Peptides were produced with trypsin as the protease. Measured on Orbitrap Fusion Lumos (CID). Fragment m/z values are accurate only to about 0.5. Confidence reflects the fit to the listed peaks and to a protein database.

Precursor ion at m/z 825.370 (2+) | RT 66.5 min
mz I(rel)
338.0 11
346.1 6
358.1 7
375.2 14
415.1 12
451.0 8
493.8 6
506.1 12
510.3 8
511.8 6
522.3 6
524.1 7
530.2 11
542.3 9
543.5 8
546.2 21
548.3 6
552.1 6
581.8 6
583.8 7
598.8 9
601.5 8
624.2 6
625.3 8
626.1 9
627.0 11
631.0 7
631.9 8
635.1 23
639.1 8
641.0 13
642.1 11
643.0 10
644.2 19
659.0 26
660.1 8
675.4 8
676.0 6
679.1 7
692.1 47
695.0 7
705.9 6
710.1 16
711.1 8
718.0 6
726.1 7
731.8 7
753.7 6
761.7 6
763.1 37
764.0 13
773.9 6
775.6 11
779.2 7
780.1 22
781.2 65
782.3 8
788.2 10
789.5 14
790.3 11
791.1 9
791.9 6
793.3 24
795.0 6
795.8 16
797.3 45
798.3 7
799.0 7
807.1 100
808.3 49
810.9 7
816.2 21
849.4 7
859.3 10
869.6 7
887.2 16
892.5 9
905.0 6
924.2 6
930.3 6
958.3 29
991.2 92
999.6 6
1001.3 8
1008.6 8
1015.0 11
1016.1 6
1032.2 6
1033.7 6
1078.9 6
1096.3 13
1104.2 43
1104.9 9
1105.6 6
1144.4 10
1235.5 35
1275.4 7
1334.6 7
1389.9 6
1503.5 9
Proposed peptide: VTDVMLC[Nethylmaleimide]AGEMNGGK - 0.99
Molecular formula: C67H112N18O24S3 | Share of listed intensity explained: 38% | Backbone bonds with an ion: 11 of 14 | Protein: Kallikrein 1-related peptidase b22 (Klk1b22, P15948) | Residues: 190-204
Annotation:
- y4-NH3+, 358.1
- y4+, 375.2
- b4+, 415.1
- y5+, 506.1
- b5+, 546.2
- y6+, 635.1
- b6-H2O+, 641.0
- b6+, 659.0
- b6+ 13C, 660.1
- y7+, 692.1
- y8+, 763.1
- y8+ 13C, 764.0
- y14++, 775.6
- precursor-H2O++, 816.2
- a7+, 859.3
- b7+, 887.2
- a8+, 930.3
- b8+, 958.3
- y9+, 991.2
- y10+, 1104.2
- b10+, 1144.4
- y11+, 1235.5
- b11+, 1275.4
- y12+, 1334.6
- b14+, 1503.5